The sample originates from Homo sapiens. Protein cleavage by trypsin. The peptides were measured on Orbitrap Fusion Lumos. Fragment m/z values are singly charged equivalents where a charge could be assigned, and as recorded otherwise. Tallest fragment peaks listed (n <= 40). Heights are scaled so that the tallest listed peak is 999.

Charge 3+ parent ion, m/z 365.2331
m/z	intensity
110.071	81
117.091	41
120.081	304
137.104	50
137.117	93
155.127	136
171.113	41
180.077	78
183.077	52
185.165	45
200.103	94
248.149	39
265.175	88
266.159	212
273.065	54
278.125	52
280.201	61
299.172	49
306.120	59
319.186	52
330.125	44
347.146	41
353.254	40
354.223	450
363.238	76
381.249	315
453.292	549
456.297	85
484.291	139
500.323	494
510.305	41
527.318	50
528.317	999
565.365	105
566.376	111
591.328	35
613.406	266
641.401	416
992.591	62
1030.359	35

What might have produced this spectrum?
R(+10.01)LTFLVAQK(+8.01) (firm)

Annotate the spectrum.
155.127: y1
354.223: y3
453.292: y4
566.376: y5
280.201: b2
381.249: b3
528.317: b4
641.401: b5
137.117: y1-H2O
265.175: y2-H2O
266.159: y2-NH3
363.238: b3-H2O
510.305: b4-H2O
353.254: a3
500.323: a4
613.406: a5
171.113: internal VA
200.103: internal AQ
299.172: internal VAQ
120.081: imm F

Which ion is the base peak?
m/z 528.317: b4, the first 4 residues (RLTF), charge 1+.

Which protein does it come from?
Acetyl-CoA carboxylase 1 (ACACA, Q13085), residues 1326 to 1334.

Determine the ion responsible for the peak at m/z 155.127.
Ion y1 is the peak at m/z 155.127: the last residue (K), charge 1+.